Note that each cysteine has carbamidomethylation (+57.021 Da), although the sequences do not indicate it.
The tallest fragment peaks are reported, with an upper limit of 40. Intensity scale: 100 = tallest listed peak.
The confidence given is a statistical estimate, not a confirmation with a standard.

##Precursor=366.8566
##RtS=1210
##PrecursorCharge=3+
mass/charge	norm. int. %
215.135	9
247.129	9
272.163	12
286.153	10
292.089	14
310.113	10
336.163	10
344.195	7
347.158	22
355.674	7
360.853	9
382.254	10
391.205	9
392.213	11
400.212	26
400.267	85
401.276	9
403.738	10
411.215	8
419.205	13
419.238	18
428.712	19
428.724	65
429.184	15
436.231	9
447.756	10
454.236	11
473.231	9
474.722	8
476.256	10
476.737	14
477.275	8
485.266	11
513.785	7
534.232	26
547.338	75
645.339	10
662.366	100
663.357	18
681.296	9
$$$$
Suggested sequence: ELGHDFPRK
Conf.: probable, 90%
Modified residues: none; Precursor error: -12.6 ppm; Share of listed intensity explained: 68%; Backbone bonds with an ion: 7 of 8; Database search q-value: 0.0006; Protein match: Methionine aminopeptidase 1, mitochondrial (NEF87_003172, A0ABY6HVJ2); Residues: 232-240; Protein's organism: Candidatus Lokiarchaeum; Neutral mass: 1097.548 Da
Marked peaks: a2 = 215.135; a3 = 272.163; y7(3+) = 286.153; GHD internal = 310.113; precursor-18(3+) = 360.853; y3-18 = 382.254; y6-18(2+) = 391.205; y6(2+) = 400.212; y3 = 400.267; b4-18 = 419.205; y7(2+) = 428.724; y8-18(2+) = 476.256; b8(2+) = 476.737; y8(2+) = 485.266; b5-18 = 534.232; y4 = 547.338; y5-17 = 645.339; y5 = 662.366; b6-18 = 681.296

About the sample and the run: The sample is from Candidatus Lokiarchaeum ossiferum. Experimental condition: material: formaldehyde-crosslinked cell lysate; treatment: IgG beads (control); extract: immunoprecipitation, on-bead digest. The peptides come from proteins digested with trypsin. Mass spectrometer used: timsTOF HT.